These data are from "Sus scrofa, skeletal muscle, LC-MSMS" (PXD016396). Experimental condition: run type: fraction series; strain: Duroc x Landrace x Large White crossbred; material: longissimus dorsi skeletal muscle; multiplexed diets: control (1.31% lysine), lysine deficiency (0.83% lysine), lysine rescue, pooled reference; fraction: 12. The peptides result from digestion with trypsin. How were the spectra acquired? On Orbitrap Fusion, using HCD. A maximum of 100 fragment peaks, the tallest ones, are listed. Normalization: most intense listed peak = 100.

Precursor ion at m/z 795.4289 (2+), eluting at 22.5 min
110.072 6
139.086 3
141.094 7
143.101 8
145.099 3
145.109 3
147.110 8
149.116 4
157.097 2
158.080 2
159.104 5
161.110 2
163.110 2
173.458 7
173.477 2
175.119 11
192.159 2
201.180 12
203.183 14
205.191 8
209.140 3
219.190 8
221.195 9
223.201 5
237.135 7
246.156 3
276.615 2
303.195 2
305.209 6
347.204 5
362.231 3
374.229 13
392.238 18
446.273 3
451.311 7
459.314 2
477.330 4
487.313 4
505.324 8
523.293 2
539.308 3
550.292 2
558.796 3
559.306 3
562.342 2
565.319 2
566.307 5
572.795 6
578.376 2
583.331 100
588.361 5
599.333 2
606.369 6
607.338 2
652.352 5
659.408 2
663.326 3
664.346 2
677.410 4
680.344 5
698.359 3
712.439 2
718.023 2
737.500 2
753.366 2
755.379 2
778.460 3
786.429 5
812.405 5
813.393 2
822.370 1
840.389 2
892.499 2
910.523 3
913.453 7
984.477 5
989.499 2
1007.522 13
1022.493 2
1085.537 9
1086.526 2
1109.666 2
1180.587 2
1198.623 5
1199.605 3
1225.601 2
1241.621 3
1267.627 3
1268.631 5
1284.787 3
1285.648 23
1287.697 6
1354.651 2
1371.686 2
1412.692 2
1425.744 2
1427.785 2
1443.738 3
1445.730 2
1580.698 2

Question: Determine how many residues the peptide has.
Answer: 13 residues.

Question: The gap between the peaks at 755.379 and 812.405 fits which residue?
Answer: The residue matching the gap of 57.026 is glycine (G), residue mass 57.021.

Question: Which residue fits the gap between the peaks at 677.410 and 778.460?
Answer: Observed 101.050, residue mass 101.048, matched to threonine (T).

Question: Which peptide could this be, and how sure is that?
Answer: (+304.21)-SLTATGGN(+0.98)HVTAR, probability 99%

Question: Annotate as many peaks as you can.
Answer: 110.07 is immonium H, 175.12 is y1, 209.14 is internal HV-CO, 237.14 is internal HV, 246.16 is y2, 347.20 is y3, 392.24 is b1, 446.27 is y4, 477.33 is a2, 487.31 is b2-H2O, 505.32 is b2, 565.32 is y5-H2O, 566.31 is y5-NH3, 572.80 is b9++, 578.38 is a3, 583.33 is y5, 588.36 is b3-H2O, 606.37 is b3, 659.41 is b4-H2O, 664.35 is b11-NH3++, 677.41 is b4, 680.34 is y6-H2O, 698.36 is y6, 755.38 is y7, 778.46 is b5, 786.43 is precursor-H2O++, 812.41 is y8, 892.50 is b7, 913.45 is y9, 984.48 is y10, 1007.52 is b8, 1085.54 is y11, 1180.59 is y12-H2O, 1198.62 is y12

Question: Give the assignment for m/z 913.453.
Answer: Peak m/z 913.453 -> y9: the last 9 residues (TGGNHVTAR), charge 1+.

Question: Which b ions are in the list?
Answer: b1, b2, b3, b4, b5, b7, b8 and b9.

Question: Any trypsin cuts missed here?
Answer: None.

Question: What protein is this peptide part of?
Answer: Filamin C (FLNC, A0A8D0QL10), residues 1301 to 1313; it is shared, with other genes numbering 10.